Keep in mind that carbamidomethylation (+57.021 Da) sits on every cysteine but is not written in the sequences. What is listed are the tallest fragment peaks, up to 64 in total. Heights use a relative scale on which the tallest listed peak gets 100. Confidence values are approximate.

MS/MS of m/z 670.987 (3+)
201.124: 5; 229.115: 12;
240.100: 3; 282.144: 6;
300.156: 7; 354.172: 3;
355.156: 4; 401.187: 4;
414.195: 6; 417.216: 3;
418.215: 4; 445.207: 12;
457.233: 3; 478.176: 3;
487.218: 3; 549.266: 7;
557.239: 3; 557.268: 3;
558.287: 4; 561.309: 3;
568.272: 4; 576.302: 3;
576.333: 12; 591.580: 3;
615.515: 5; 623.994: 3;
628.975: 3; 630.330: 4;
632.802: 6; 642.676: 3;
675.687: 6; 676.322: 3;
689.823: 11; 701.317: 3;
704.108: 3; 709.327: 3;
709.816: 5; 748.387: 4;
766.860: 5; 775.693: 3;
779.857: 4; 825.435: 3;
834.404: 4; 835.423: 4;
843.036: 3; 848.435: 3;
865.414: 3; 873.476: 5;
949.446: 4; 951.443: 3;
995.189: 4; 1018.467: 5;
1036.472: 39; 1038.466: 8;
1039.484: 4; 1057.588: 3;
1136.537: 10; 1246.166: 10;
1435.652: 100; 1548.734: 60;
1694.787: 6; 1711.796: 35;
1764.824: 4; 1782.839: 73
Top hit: EVAYLGNEVSDEECLKR - 0.99
Modified residues: only the fixed ones; Chemical formula: C84H135N23O32S; Calculated monoisotopic mass: 2009.9364 Da; Matched intensity: 72%; Backbone bonds with an ion: 11 of 16; Species: Homo sapiens
Annotated peaks: 201.124 is a2, 229.115 is b2, 282.144 is b3-H2O, 300.156 is b3, 445.207 is b4-H2O, 558.287 is b5-H2O, 568.272 is y9^2, 576.302 is b5, 576.333 is y4, 632.802 is y10^2, 689.823 is y11^2, 709.327 is y12-H2O^2, 709.816 is y12-NH3^2, 834.404 is y6, 949.446 is y7, 1018.467 is y8-H2O, 1036.472 is y8, 1435.652 is y12, 1548.734 is y13, 1694.787 is y14-NH3, 1711.796 is y14, 1764.824 is y15-H2O, 1782.839 is y15

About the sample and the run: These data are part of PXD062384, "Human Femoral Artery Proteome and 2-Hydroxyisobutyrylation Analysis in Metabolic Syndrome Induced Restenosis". The sample was obtained from Homo sapiens. Proteolysis: trypsin. Data acquired on timsTOF Pro. Multiply charged fragments may be listed at their singly charged m/z, since the data were charge-deconvoluted.